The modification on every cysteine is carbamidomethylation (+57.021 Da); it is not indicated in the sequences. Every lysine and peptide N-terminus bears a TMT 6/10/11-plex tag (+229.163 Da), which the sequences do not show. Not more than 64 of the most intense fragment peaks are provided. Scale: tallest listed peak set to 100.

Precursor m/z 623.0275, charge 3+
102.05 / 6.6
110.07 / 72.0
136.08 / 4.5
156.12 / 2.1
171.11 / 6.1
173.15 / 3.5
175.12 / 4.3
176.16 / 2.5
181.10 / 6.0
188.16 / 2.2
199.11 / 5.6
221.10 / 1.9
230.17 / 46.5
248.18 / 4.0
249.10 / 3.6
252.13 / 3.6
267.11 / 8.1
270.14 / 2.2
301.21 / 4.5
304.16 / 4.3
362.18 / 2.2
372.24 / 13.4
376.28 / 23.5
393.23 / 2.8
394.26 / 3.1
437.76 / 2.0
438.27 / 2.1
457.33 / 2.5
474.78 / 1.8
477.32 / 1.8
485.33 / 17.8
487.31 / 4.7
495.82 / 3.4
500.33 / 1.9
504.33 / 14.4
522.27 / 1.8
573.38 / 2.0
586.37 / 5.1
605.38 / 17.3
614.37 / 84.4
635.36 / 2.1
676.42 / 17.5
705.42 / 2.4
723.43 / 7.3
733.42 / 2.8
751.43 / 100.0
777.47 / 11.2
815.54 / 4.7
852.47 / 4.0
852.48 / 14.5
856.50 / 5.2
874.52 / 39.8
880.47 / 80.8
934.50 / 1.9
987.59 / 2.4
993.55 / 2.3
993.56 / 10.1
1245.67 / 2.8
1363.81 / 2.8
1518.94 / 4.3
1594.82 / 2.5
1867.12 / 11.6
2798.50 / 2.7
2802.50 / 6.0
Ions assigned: 376.28 y1+ +K, 504.33 y2+ +Q, 605.38 y3+ +T, 676.42 y4+ +A, 777.47 y5+ +T, 874.52 y6+ +P, 437.76 y6++, 987.59 y7+ +L, 301.21 b1+ +A, 372.24 b2+ +A, 485.33 b3+ +I, 614.37 b4+ +E, 751.43 b5+ +H, 880.47 b6+ +E, 993.56 b7+ +L, 487.31 y2-NH3+, 733.42 b5-H2O+, 457.33 a3+, 586.37 a4+, 723.43 a5+, 852.48 a6+, 171.11 PT-CO internal, 181.10 PT-H2O internal, 199.11 PT internal, 249.10 EH-H2O internal, 252.13 PTA-H2O internal, 267.11 EH internal, 270.14 PTA internal, 102.05 immonium E, 110.07 immonium H, 230.17 intact tag, 438.27 y6++ isotope
Suggested sequence: AAIEHELPTATQK
ID confidence: 99%
Mods: only the fixed ones
Elemental formula: C77[13C]8H141N19[15N]2O25
Monoisotopic mass: 1866.0617 Da
Error: -0.5 ppm
Matched intensity: 86%
Bonds covered: 12 of 12
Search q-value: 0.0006
Organism: Homo sapiens
Order not shown by the fragments: none

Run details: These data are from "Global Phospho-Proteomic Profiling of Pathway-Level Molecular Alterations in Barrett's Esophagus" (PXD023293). This sample is of Homo sapiens origin. Digestion of the proteins employed trypsin. These spectra were measured on Q Exactive HF-X. Fragment m/z values are singly charged equivalents where a charge could be assigned, and as recorded otherwise.